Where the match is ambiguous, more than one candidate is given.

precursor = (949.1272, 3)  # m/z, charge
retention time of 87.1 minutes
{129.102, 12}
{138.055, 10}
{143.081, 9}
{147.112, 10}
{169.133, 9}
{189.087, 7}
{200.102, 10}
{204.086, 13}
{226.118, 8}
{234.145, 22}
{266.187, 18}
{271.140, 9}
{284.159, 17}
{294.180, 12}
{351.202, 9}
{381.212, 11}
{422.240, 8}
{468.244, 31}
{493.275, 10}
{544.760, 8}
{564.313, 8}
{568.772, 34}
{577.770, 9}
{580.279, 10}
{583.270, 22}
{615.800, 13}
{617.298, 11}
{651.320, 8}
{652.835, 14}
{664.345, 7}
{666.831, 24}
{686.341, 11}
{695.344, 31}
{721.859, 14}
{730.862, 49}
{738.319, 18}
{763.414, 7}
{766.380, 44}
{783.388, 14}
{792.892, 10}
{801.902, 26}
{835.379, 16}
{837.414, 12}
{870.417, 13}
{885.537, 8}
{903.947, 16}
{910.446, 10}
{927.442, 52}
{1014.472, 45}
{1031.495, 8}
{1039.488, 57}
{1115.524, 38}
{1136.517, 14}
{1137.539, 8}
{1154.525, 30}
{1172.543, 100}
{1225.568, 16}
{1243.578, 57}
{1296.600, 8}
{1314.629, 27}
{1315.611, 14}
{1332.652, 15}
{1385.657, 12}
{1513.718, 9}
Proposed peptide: TSLPQHVM[Oxidation]EPPVGAAAAGTSGSSLDSFSK, 99%
Modifications: oxidation on M8 | Molecular formula: C121H193N33O44S | Calculated mass: 2844.3600 Da | Matched intensity: 85% | Bonds covered: 23 of 28 | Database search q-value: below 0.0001 | Source protein: Proline-rich transmembrane protein 3 (Prrt3, Q6PE13) | Location: 873-901 | Organism: Mus musculus | Neutral mass: 2844.360 Da
Fragment matches: y(1)-H2O = 129.102, int. AA = 143.081, y(1) = 147.112, b(2) = 189.087, int. GAA = 200.102, int. PQ = 226.118, y(2) = 234.145, int. GAAA = 271.140, b(3)-H2O = 284.159, int. PPV = 294.180, int. PPVG = 351.202, y(3) = 381.212, int. PPVGA = 422.240, y(4) = 468.244, int. PPVGAA = 493.275, b(10)^2+ = 568.772, y(12)-H2O^2+ = 577.770, y(5) = 583.270, b(11)^2+ = 617.298, b(6) = 664.345, b(12)^2+ = 666.831, b(13)-H2O^2+ = 686.341, b(13)^2+ = 695.344, b(14)-H2O^2+ = 721.859, b(14)^2+ = 730.862, int. PQHVM[Oxidation]E = 738.319, b(7) = 763.414, b(15)^2+ = 766.380, y(7) = 783.388, b(16)-H2O^2+ = 792.892, b(16)^2+ = 801.902, b(17)^2+ = 837.414, y(8) = 870.417, y(20)^2+ = 903.947, b(8) = 910.446, y(9) = 927.442, y(10) = 1014.472, b(9) = 1039.488, y(11) = 1115.524, y(12)-H2O = 1154.525, y(12) = 1172.543, y(13)-H2O = 1225.568, y(13) = 1243.578, y(14)-H2O = 1296.600, y(14) = 1314.629, b(12) = 1332.652, y(15) = 1385.657, y(17) = 1513.718

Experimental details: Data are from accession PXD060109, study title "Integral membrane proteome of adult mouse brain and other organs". In terms of species, the sample is from Mus musculus. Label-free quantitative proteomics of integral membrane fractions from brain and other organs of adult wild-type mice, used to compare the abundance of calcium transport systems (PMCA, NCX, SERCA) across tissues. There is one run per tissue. Experimental condition: genotype: wild type; material: forebrain; extract: integral membrane fraction (carbonate-extracted); time: adult. Digestion of the proteins employed trypsin.